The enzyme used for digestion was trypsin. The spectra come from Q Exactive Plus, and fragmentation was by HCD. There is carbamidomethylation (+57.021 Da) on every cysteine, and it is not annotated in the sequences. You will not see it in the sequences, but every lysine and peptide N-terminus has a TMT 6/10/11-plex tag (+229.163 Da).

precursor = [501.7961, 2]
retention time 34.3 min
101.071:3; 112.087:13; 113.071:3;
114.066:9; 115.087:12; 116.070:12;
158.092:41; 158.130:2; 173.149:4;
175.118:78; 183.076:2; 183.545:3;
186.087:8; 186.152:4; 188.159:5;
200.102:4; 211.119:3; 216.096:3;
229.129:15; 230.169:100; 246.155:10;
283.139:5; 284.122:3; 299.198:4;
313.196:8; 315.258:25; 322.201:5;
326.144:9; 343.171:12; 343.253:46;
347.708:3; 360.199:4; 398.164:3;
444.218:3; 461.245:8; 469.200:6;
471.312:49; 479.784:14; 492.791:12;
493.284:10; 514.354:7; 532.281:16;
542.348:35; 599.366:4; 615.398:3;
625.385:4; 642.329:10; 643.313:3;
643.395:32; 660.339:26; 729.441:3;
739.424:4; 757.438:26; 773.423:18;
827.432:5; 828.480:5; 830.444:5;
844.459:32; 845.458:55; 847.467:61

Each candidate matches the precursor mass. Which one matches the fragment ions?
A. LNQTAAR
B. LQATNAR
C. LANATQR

LQATNAR, candidate B.

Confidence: secure
Marked peaks: 101.071 [imm(Q)]; 112.087 [imm(R-NH3)]; 158.092 [y1-NH3+]; 175.118 [y1+]; 186.087 [internal-NA]; 200.102 [internal-QA]; 216.096 [internal-TN]; 229.129 [y2-NH3+]; 230.169 [tag ion]; 246.155 [y2+]; 315.258 [a1+]; 343.171 [y3-NH3+]; 343.253 [b1+]; 360.199 [y3+]; 444.218 [y4-NH3+]; 461.245 [y4+]; 471.312 [b2+]; 492.791 [prec-H2O++]; 493.284 [prec-NH3++]; 514.354 [a3+]; 532.281 [y5+]; 542.348 [b3+]; 615.398 [a4+]; 625.385 [b4-H2O+]; 642.329 [y6-H2O+]; 643.313 [y6-NH3+]; 643.395 [b4+]; 660.339 [y6+]; 729.441 [a5+]; 739.424 [b5-H2O+]; 757.438 [b5+]; 828.480 [b6+]